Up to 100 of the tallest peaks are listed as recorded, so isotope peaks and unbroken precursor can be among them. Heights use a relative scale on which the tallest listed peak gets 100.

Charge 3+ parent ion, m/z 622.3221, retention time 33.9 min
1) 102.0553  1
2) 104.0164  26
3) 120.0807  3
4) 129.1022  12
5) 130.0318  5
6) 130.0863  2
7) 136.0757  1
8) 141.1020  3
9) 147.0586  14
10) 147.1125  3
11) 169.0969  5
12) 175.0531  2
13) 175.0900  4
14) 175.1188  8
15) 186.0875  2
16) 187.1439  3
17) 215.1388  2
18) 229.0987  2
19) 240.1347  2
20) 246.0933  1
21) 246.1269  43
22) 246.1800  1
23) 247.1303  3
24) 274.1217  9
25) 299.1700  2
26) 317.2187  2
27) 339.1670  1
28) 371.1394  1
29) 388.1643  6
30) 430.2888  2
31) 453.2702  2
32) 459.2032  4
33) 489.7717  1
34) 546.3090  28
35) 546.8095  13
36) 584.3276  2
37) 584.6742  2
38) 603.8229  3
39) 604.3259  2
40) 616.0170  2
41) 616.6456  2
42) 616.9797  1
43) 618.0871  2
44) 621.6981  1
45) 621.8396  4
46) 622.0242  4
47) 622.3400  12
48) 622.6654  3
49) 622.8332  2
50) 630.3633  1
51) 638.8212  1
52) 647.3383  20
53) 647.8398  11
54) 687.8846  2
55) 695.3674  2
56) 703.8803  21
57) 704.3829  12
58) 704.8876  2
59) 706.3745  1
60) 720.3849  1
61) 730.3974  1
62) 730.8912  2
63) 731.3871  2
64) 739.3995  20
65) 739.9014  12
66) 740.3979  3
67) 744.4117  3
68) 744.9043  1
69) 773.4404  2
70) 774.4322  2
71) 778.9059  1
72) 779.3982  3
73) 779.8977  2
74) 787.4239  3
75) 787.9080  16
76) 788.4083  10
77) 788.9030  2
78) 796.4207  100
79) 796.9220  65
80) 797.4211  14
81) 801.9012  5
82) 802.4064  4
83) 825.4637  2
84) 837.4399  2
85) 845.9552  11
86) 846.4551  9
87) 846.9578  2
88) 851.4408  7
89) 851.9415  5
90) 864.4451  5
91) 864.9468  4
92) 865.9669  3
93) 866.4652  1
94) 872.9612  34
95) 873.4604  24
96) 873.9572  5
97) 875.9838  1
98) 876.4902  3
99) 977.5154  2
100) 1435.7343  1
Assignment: C[Propionamide]VNALSDWFKAEVRR
Chance of being right: 90%
Modifications: propionamide on C1 | Formula: C82H129N25O23S | Monoisotopic mass: 1863.9414 Da | Bonds covered: 11 of 14 | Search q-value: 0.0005 | Protein match: DNA gyrase subunit B (gyrB, B2URM5) | Protein positions: 137-151 | Organism: Akkermansia muciniphila | Neutral mass: 1863.944 Da | Order not fixed by the main ion series: F9-K10, A11-E12, V13-R14
Ions assigned: 796.4207 is y13^2+, 796.9220 is y13^2+ isotope, 246.1269 is a2, 546.3090 is y8^2+, 703.8803 is y11^2+, 647.3383 is y10^2+, 739.3995 is y12^2+, 787.9080 is y13-NH3^2+, 797.4211 is y13^2+ 2nd isotope, 147.0586 is a1, 546.8095 is y8^2+ isotope, 704.3829 is y11^2+ isotope, 739.9014 is y12^2+ isotope, 845.9552 is y14^2+, 647.8398 is y10^2+ isotope, 788.4083 is y13-NH3^2+ isotope, 274.1217 is b2, 846.4551 is y14^2+ isotope, 175.1188 is y1, 388.1643 is b3, 459.2032 is b4, 120.0807 is F immonium, 247.1303 is a2 isotope, 603.8229 is y9^2+, 740.3979 is y12^2+ 2nd isotope, 730.8912 is y12-NH3^2+, 846.9578 is y14^2+ 2nd isotope, 604.3259 is y9^2+ isotope, 704.8876 is y11^2+ 2nd isotope, 430.2888 is y3, 616.6456 is precursor-NH3^3+, 788.9030 is y13-NH3^2+ 2nd isotope, 186.0875 is int. NA, 299.1700 is int. NAL, 837.4399 is y14-NH3^2+, 453.2702 is y7^2+, 731.3871 is y12-NH3^2+ isotope, 695.3674 is y11-NH3^2+, 102.0553 is E immonium, 630.3633 is y5, 371.1394 is b3-NH3, 616.9797 is precursor-NH3^3+ isotope, 730.3974 is y12-H2O^2+, 638.8212 is y10-NH3^2+

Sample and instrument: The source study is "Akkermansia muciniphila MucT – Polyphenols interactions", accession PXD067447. The sample comes from Akkermansia muciniphila ATCC BAA-835. Experimental condition: strain: MucT (ATCC BAA-835); material: cells; medium: basal medium; treatment: vehicle control; time: 21 h. Protease used: trypsin. The instrument was Orbitrap Exploris 480, and the fragmentation method was HCD.